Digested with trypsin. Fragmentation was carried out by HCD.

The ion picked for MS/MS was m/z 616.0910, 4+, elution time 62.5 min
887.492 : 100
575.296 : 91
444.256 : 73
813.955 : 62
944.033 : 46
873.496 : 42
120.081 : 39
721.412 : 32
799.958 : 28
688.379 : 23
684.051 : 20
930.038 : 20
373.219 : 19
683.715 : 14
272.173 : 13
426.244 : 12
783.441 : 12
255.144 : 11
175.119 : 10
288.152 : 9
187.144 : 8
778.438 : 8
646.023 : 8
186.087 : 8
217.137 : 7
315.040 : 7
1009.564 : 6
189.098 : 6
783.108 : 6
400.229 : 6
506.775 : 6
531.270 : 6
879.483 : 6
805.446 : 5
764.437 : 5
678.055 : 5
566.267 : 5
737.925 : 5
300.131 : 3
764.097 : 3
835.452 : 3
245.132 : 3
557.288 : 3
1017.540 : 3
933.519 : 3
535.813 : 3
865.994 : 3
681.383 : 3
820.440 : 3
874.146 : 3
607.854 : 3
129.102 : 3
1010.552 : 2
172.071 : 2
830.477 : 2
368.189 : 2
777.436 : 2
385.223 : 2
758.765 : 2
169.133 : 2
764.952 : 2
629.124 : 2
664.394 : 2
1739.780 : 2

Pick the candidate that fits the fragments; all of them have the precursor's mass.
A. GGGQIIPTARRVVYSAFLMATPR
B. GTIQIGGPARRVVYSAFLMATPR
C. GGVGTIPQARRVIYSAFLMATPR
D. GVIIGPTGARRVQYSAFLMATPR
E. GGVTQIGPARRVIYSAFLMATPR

Option A.

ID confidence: 99%
Peak annotations:
mz,ion
175.119,y1
272.173,y2
373.219,y3
444.256,y4
575.296,y5
288.152,y5 2+
688.379,y6
835.452,y7
646.023,y17 3+
683.715,y18 3+
721.412,y19 3+
764.097,y20 3+
783.108,y21 3+
172.071,b3
300.131,b4
778.438,b15 2+
813.955,b16 2+
887.492,b17 2+
944.033,b18 2+
255.144,y2-NH3
426.244,y4-H2O
557.288,y5-H2O
933.519,b10-H2O
805.446,b16-NH3 2+
186.087,int(GQ)
217.137,int(LM-CO)
245.132,int(LM)
120.081,immonium F
684.051,y18 3+ isotope
764.437,y20 3+ isotope
783.441,y21 3+ isotope